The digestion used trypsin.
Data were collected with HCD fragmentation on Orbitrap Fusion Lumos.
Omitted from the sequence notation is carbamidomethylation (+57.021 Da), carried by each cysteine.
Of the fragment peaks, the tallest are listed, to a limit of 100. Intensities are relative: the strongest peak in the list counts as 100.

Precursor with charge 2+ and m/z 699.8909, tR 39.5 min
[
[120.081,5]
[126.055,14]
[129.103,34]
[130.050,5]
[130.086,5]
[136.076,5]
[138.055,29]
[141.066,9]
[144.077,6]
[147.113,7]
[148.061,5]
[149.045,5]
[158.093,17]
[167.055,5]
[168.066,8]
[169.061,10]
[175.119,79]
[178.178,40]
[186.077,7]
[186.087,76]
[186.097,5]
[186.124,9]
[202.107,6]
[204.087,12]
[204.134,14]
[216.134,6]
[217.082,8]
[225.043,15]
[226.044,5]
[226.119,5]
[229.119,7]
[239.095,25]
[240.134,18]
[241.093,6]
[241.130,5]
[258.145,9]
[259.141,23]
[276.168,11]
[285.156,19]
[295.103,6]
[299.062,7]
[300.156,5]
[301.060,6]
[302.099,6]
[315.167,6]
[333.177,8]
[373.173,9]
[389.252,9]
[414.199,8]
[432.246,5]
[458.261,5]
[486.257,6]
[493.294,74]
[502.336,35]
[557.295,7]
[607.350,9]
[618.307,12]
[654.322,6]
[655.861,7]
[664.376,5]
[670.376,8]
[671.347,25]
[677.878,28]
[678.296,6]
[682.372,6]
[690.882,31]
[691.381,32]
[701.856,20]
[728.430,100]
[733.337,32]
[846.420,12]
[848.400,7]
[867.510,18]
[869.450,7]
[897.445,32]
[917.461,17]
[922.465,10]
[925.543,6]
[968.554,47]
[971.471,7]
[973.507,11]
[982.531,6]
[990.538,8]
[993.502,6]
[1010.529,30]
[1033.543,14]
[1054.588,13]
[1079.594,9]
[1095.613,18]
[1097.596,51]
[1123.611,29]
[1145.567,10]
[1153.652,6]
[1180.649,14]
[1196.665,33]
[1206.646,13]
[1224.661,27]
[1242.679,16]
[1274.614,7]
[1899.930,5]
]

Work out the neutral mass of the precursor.
The m/z less the proton mass (1.00728), all multiplied by 2, is 1397.767 Da.

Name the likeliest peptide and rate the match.
  ANVETRPELITR - firm

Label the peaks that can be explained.
- 175.119: y1+
- 276.168: y2+
- 389.252: y3+
- 502.336: y4+
- 728.430: y6+
- 493.294: y8++
- 607.350: y10++
- 664.376: y11++
- 186.087: b2+
- 285.156: b3+
- 414.199: b4+
- 671.347: b6+
- 897.445: b8+
- 1010.529: b9+
- 1123.611: b10+
- 1224.661: b11+
- 259.141: y2-NH3+
- 867.510: y7-NH3+
- 968.554: y8-NH3+
- 1097.596: y9-NH3+
- 1196.665: y10-NH3+
- 655.861: y11-NH3++
- 169.061: b2-NH3+
- 654.322: b6-NH3+
- 993.502: b9-NH3+
- 1206.646: b11-H2O+
- 158.093: a2+
- 869.450: a8+
- 982.531: a9+
- 1095.613: a10+
- 690.882: precursor-H2O++
- 691.381: precursor-NH3++
- 229.119: int VE